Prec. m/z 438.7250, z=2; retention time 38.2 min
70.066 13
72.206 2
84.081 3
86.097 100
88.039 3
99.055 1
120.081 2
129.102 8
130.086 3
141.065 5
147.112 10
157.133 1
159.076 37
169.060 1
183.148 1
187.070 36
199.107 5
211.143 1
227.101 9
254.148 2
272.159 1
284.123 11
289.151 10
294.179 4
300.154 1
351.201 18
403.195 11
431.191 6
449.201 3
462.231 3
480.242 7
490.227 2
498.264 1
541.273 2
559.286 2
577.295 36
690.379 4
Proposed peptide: DALPEGFK
Match probability: 99%
Competing matches: -
Mods: none
Explained intensity: 92%
Taxon: Nitrospira moscoviensis
Measured neutral mass: 875.435 Da
Peak identities:
70.066 13 imm(P)
72.206 2 ?
84.081 3 imm(K-NH3)
86.097 100 imm(L/I)
88.039 3 a1
99.055 1 ?
120.081 2 imm(F)
129.102 8 y1-H2O
130.086 3 y1-NH3
141.065 5 ?
147.112 10 y1
157.133 1 ?
159.076 37 a2
169.060 1 b2-H2O
183.148 1 int(LP-CO)
187.070 36 b2
199.107 5 int(PE-CO)
211.143 1 int(LP)
227.101 9 int(PE)
254.148 2 ?
272.159 1 a3
284.123 11 int(PEG)
289.151 10 y5 2+
294.179 4 y2
300.154 1 b3
351.201 18 y3
403.195 11 ?
431.191 6 int(PEGF)
449.201 3 ?
462.231 3 y4-H2O
480.242 7 y4
490.227 2 ?
498.264 1 ?
541.273 2 ?
559.286 2 y5-H2O
577.295 36 y5
690.379 4 y6

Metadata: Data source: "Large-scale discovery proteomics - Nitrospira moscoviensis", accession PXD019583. Organism of origin: Nitrospira moscoviensis. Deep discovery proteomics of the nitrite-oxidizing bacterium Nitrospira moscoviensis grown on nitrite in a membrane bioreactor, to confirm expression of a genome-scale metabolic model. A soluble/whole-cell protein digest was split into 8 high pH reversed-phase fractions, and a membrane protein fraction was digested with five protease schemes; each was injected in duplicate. Sample conditions: run type: fraction series; strain: M-1; genome: NZ_CP011801.1; material: cells; medium: NOB mineral salts medium with nitrite; setting: membrane bioreactor, steady state; extract: soluble protein fraction, high pH reversed-phase fractionated; fraction: high pH fraction 2. The digest was prepared with trypsin. Measured on Q Exactive.